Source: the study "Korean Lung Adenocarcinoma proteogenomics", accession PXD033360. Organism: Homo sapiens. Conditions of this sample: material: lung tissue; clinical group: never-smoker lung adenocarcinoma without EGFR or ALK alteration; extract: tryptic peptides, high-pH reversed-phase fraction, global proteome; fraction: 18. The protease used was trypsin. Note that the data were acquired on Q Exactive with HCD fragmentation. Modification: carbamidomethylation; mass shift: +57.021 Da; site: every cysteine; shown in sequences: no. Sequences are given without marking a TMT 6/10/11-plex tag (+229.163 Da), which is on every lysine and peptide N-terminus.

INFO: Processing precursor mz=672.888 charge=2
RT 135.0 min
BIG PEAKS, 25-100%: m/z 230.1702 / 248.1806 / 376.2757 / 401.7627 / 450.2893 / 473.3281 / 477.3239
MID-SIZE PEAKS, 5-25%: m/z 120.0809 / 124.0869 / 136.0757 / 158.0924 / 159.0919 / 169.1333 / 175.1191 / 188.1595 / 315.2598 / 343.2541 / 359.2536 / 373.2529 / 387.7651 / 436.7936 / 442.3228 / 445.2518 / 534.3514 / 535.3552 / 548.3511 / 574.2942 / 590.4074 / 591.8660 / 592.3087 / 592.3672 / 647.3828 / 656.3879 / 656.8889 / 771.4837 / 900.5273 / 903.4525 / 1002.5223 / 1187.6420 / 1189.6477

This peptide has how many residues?
Residues: 10.

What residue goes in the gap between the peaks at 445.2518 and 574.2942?
The gap comes to 129.0424. The residue that fits is glutamate (E), residue mass 129.0426.

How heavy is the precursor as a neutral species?
Evaluating 2 × (m/z − 1.00728) gives 1343.761 Da.

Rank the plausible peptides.
LVSLEEAQAR [confident, 99%]

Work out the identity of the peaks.
175.1191	y1 +R
445.2518	y4 +AQA
574.2942	y5 +E
903.4525	y8 +SLE
1002.5223	y9 +V
343.2541	b1 +L
442.3228	b2 +V
771.4837	b5 +SLE
900.5273	b6 +E
158.0924	y1-NH3
315.2598	a1
230.1702	cleaved tag